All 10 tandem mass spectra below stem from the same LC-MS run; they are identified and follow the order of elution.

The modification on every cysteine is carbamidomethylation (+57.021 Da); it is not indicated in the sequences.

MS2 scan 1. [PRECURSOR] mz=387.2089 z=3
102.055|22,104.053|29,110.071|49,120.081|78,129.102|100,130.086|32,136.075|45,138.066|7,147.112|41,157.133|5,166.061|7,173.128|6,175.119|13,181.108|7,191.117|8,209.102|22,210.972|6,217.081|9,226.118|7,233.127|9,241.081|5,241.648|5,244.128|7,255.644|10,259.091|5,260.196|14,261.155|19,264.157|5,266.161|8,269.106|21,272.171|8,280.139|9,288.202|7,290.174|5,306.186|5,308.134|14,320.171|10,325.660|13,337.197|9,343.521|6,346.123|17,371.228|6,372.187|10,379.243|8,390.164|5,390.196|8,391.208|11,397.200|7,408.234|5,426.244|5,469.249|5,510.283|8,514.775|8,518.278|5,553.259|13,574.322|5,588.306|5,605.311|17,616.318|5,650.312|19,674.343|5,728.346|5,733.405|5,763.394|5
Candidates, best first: {"KAHAFSEEIK": "99%"}
Peaks accounted for:
  129.102 y1-H2O
  120.081 imm(F)
  110.071 imm(H)
  147.112 y1
  130.086 y1-NH3
  102.055 imm(E)
  605.311 y5
  346.123 int. SEE
  260.196 y2
  391.208 b4-NH3
  320.171 b3-NH3
  280.139 int. AHA
  337.197 b3
  371.228 y3-H2O
  408.234 b4
  518.278 y4

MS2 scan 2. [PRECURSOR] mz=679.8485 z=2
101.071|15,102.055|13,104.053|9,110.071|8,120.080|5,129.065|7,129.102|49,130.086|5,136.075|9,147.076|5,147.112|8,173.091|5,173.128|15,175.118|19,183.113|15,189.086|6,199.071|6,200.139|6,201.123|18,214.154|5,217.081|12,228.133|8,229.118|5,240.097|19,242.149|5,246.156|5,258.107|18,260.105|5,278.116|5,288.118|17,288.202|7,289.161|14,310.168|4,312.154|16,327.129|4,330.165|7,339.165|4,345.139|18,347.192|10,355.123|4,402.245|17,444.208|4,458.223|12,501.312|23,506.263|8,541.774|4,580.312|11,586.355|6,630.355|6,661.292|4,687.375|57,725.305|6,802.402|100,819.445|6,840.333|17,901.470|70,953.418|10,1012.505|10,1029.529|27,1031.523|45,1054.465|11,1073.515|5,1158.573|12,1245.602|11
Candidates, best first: {"LSEQVDGEVINR": "99%"}
Peaks accounted for:
  802.402 y7
  901.470 y8
  687.375 y6
  1029.529 y9
  501.312 y4
  240.097 int. EQ-H2O
  175.118 y1
  258.107 int. EQ
  345.139 int. SEQ
  201.123 b2
  402.245 y3
  312.154 b3-H2O
  173.128 a2
  101.071 imm(Q)
  183.113 b2-H2O
  289.161 y2
  102.055 imm(E)
  1158.573 y10
  458.223 b4
  217.081 int. SE
  1245.602 y11
  1012.505 y9-NH3
  506.263 y9-H2O^2+
  228.133 int. QV
  330.165 b3
  199.071 int. SE-H2O
  200.139 int. QV-CO
  630.355 y5
  189.086 int. SE-CO
  229.118 int. EV
  327.129 int. SEQ-H2O
  444.208 int. SEQV

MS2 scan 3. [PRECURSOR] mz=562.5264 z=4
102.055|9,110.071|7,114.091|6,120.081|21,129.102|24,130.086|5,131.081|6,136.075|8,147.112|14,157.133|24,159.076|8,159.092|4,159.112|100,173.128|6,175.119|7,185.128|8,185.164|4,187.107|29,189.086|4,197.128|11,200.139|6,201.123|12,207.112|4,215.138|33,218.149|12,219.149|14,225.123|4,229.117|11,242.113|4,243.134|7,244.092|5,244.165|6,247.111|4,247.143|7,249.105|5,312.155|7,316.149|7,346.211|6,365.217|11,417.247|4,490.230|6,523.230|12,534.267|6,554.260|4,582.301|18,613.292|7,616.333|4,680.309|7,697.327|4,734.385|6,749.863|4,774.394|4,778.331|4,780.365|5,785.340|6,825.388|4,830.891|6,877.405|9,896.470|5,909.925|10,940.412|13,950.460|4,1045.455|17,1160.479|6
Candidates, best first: {"SVEISATSLAKDPYGDHEEAK": "99%"}
Peaks accounted for:
  159.112 a2
  215.138 int. EI-CO
  187.107 b2
  129.102 y1-H2O
  157.133 int. LA-CO
  1045.455 y9
  147.112 y1
  523.230 y9^2+
  201.123 y2-NH3
  218.149 y2
  229.117 int. VE
  909.925 y17^2+
  102.055 imm(E)
  185.128 int. LA
  159.076 int. SA
  136.075 imm(Y)
  680.309 y12^2+
  316.149 b3
  613.292 y5
  243.134 int. EI
  110.071 imm(H)
  830.891 y15^2+
  131.081 int. SA-CO
  785.340 y7
  200.139 y2-H2O
  1160.479 y10
  130.086 y1-NH3
  780.365 y14^2+
  225.123 int. EI-H2O
  554.260 y15^3+
  189.086 int. TS

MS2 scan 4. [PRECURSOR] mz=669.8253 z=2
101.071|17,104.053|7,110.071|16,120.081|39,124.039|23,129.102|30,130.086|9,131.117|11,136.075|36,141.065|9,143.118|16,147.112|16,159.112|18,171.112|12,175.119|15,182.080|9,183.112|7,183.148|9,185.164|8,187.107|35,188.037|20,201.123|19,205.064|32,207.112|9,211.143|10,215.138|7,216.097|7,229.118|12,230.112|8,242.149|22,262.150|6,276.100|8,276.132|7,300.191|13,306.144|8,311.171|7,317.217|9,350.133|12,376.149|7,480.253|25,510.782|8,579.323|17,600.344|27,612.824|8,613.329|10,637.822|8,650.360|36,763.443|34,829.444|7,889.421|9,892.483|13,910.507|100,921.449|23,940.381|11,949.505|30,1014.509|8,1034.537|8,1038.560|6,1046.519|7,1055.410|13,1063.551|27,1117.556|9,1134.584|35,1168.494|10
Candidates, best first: {"GM[+15.9949]ANGEIAVFASR": "99%"}
Peaks accounted for:
  120.081 imm(F)
  650.360 y6
  1134.584 y11
  763.443 y7
  205.064 b2
  949.505 y9
  1063.551 y10
  480.253 y4
  579.323 y5
  175.119 y1
  892.483 y8
  141.065 b2-CH4SO
  1117.556 y11-NH3
  276.100 b3
  637.822 precursor-CH4SO^2+
  306.144 int. FAS
  1046.519 y10-NH3
  104.053 imm(M)
  262.150 y2
Apparently also in the isolation window: SVLQPNVPTAVGR [z=2] - b2 187.107, b3 300.191, y6 600.344, y9 910.507, y10 1038.560

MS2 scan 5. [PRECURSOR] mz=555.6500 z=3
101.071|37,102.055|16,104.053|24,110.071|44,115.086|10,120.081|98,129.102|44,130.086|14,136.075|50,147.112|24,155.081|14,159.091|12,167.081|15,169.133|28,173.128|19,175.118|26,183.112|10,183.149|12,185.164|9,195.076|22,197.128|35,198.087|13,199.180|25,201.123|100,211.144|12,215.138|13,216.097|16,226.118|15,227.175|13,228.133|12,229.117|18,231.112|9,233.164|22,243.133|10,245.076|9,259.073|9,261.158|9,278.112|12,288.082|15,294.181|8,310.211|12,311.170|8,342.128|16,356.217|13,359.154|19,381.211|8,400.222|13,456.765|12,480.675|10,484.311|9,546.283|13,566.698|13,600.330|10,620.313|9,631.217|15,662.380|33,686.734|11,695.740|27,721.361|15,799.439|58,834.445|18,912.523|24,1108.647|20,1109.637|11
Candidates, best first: {"DLQSLPVIHSSVITR": "90%"}
Peaks accounted for:
  201.123 a2
  799.439 y7
  110.071 imm(H)
  101.071 imm(Q)
  662.380 y6
  175.118 y1
  912.523 y8
  1108.647 y10
  229.117 b2
  400.222 y7^2+
  310.211 int. LPV
  456.765 y8^2+

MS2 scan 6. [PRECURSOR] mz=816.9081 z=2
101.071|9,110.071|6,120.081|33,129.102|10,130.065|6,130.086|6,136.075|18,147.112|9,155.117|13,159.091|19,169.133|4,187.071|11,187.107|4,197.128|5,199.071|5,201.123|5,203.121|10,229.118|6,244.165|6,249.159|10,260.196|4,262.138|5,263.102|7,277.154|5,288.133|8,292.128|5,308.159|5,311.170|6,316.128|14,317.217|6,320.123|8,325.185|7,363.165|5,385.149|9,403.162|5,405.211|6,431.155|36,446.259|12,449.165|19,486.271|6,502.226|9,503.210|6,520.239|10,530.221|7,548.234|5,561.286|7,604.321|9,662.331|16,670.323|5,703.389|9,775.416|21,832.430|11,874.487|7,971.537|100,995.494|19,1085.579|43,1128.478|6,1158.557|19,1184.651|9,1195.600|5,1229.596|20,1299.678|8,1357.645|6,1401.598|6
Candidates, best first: {"EGFDVNPVLTDEGIK": "99%"}
Peaks accounted for:
  971.537 y9
  1085.579 y10
  431.155 b4-H2O
  120.081 imm(F)
  775.416 y7
  449.165 b4
  662.331 y6
  316.128 b3-H2O
  446.259 y4
  187.071 b2
  129.102 y1-H2O
  520.239 a5
  147.112 y1
  1184.651 y11
  320.123 int. GFD
  1299.678 y12
  874.487 y8
  263.102 int. FD
  561.286 y5
  530.221 b5-H2O
  311.170 int. VNP
  486.271 y9^2+
  130.086 y1-NH3
  317.217 y3
  548.234 b5
  197.128 int. PV
  260.196 y2
  169.133 int. PV-CO

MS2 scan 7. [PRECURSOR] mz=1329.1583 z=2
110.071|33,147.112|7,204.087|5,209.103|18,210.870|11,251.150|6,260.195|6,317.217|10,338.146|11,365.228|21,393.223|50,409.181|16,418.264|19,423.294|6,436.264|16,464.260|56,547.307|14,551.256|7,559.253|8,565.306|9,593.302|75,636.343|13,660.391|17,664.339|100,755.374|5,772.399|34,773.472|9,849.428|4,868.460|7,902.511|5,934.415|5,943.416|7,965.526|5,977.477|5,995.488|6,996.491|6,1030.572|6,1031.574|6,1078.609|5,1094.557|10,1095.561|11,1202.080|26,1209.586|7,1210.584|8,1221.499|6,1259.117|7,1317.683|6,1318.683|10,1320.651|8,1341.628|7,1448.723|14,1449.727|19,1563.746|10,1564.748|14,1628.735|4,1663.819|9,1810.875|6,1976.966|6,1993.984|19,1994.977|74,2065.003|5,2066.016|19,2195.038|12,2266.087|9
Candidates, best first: {"AAIHAEAPSFVDMGTEQEILETGIK": "99%"}
Peaks accounted for:
  664.339 b7
  593.302 b6
  464.260 b5
  393.223 b4
  110.071 imm(H)
  365.228 a4
  418.264 y4
  1993.984 y18
  1449.727 y13 iso1
  209.103 int. HA
  660.391 y6
  436.264 a5
  409.181 int. HAEA
  1564.748 y14 iso1
  547.307 y5
  1448.723 y13
  636.343 a7
  338.146 int. HAE
  1095.561 b11 iso1
  1094.557 b11
  1563.746 y14
  317.217 y3
  565.306 a6
  773.472 y7
  1210.584 b12 iso1
  1320.651 precursor-NH3^2+
  147.112 y1
  1209.586 b12
  996.491 b10 iso1
  995.488 b10
  1031.574 y9 iso1
  251.150 int. IH
  260.195 y2
  1317.683 y12
  1030.572 y9
  2065.003 y19
  902.511 y8
  934.415 b18-NH3^2+
  977.477 b10-H2O

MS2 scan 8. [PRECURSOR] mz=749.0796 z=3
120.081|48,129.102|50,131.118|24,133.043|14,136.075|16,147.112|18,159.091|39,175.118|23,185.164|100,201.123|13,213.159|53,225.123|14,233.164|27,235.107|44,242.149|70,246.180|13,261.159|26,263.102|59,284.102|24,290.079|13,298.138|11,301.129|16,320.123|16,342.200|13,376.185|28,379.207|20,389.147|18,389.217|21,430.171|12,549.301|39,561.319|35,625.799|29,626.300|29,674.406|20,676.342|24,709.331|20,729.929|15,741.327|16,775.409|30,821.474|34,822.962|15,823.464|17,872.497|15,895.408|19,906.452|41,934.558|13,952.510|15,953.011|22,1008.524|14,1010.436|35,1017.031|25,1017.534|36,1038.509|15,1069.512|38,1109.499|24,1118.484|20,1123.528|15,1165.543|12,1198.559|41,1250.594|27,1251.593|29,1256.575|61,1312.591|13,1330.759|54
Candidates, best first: {"IVECVGEKPGEILFITDVVK": "99%"}
Peaks accounted for:
  185.164 a2
  1330.759 y12
  213.159 b2
  129.102 y1-H2O
  120.081 imm(F)
  1017.534 y18^2+ iso1
  561.319 y5
  821.474 y7
  1017.031 y18^2+
  953.011 y17^2+ iso1
  674.406 y6
  147.112 y1
  389.147 int. VEC
  823.464 y15^2+ iso1
  952.510 y17^2+
  822.962 y15^2+
  729.929 y13^2+
  872.497 y16^2+
  1008.524 y18-NH3^2+
  133.043 imm(C(cam))
  342.200 b3
  246.180 y2
  934.558 y8

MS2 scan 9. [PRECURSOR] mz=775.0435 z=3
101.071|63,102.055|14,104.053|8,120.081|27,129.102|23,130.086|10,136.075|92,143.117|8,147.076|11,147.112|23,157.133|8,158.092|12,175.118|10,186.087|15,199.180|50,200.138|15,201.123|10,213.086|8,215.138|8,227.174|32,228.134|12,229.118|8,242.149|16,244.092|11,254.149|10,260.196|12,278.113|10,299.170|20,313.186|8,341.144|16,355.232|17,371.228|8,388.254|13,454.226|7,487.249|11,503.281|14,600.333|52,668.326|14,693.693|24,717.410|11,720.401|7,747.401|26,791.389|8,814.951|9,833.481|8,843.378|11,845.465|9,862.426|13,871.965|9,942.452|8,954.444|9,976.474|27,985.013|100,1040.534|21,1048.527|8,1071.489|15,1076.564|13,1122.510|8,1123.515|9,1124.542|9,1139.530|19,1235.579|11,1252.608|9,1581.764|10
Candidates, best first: {"NALAQETDVELYNDFPDQIK": "99%"}
Peaks accounted for:
  136.075 imm(Y)
  101.071 imm(Q)
  600.333 y5
  120.081 imm(F)
  976.474 y8
  747.401 y6
  147.112 y1
  129.102 y1-H2O
  299.170 b3
  1139.530 y9
  341.144 int. PDQ
  1071.489 b10
  186.087 b2
  102.055 imm(E)
  503.281 y4
  862.426 y7
  388.254 y3
  260.196 y2
  158.092 a2
  843.378 b8
  1235.579 y10-NH3
  130.086 y1-NH3
  1123.515 y9-NH3 iso1
  1252.608 y10
  371.228 y3-NH3
  942.452 b9
  313.186 int. LAQ
  1122.510 y9-NH3
  454.226 int. PDQI

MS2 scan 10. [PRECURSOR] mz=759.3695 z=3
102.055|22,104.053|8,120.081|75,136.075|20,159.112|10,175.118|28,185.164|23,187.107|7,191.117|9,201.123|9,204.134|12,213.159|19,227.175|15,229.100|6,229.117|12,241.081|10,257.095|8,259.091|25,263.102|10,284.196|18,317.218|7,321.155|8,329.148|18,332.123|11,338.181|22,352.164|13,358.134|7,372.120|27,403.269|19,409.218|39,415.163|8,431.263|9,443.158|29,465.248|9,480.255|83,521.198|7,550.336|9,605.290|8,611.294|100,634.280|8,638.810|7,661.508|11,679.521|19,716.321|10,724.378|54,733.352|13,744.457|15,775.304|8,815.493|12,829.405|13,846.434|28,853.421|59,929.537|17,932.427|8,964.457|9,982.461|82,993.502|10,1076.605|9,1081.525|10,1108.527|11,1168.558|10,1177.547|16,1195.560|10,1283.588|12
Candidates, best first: {"VLYNDQLFDSVEELMAAYR": "99%"}
Peaks accounted for:
  611.294 y5
  480.255 y4
  982.461 y8
  120.081 imm(F)
  853.421 y7
  724.378 y6
  409.218 y3
  846.434 b7
  175.118 y1
  259.091 int. EE
  185.164 a2
  102.055 imm(E)
  338.181 y2
  136.075 imm(Y)
  213.159 b2
  1177.547 b10-H2O
  829.405 b7-NH3
  733.352 b6
  229.117 int. VE
  1283.588 y11
  1108.527 b9
  241.081 int. EE-H2O
  716.321 b6-NH3
  263.102 int. FD
  993.502 b8
  159.112 int. SV-CO
  1081.525 y9
  1168.558 y10
  1195.560 b10
  964.457 y8-H2O
  201.123 int. VE-CO
  104.053 imm(M)
  321.155 y2-NH3
  605.290 b5
  358.134 int. NDQ
  521.198 int. YNDQ
  187.107 int. SV

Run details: The sample analysed here came from Actinia fragacea. Experimental condition: material: nematocysts; extract: SDT buffer protein extract, trypsin digest. Protease for the digest: trypsin. The spectra were recorded on Q Exactive HF.